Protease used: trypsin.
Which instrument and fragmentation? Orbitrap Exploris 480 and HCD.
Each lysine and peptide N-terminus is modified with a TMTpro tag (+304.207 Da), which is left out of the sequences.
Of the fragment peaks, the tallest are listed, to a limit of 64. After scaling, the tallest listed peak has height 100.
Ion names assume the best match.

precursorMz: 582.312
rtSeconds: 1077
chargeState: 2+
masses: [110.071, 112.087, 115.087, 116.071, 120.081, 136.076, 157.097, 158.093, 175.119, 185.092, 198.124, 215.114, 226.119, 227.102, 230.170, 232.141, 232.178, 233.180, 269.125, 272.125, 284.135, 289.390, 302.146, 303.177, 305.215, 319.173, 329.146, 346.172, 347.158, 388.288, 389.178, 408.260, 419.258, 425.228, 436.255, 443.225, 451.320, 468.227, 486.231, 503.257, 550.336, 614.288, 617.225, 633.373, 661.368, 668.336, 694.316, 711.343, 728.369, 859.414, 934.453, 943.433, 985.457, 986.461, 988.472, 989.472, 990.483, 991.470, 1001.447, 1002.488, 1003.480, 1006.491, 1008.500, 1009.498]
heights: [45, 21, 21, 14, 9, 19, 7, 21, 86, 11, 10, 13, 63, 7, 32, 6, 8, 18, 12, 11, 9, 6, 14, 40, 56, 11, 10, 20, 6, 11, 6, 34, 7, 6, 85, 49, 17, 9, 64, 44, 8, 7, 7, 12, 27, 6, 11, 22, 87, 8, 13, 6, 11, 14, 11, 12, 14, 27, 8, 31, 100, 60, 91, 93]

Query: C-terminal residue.
R = arginine.

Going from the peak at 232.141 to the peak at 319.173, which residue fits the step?
They sit 87.032 apart, and that matches serine (S) (residue mass 87.032).

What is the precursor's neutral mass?
Neutral mass: 1162.609 Da; formula: (m/z − 1.00728) × 2.

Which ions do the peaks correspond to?
175.12 is y1+ | 232.14 is y2+ | 319.17 is y3+ | 503.26 is y5+ | 728.37 is y7+ | 436.26 is b1+ | 661.37 is b3+ | 158.09 is y1-NH3+ | 215.11 is y2-NH3+ | 302.15 is y3-NH3+ | 389.18 is y4-NH3+ | 486.23 is y5-NH3+ | 614.29 is y6-NH3+ | 711.34 is y7-NH3+ | 408.26 is a1+ | 633.37 is a3+ | 272.13 is internal PSS | 329.15 is internal PSSG | 112.09 is imm(R-NH3) | 305.22 is intact tag

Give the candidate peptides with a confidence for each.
{"MPQPSSGR": 0.99}

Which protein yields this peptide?
NADH dehydrogenase [ubiquinone] flavoprotein 3, mitochondrial (NDUFV3, P56181), residues 96 to 103.

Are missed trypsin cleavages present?
None.

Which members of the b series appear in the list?
b1 and b3.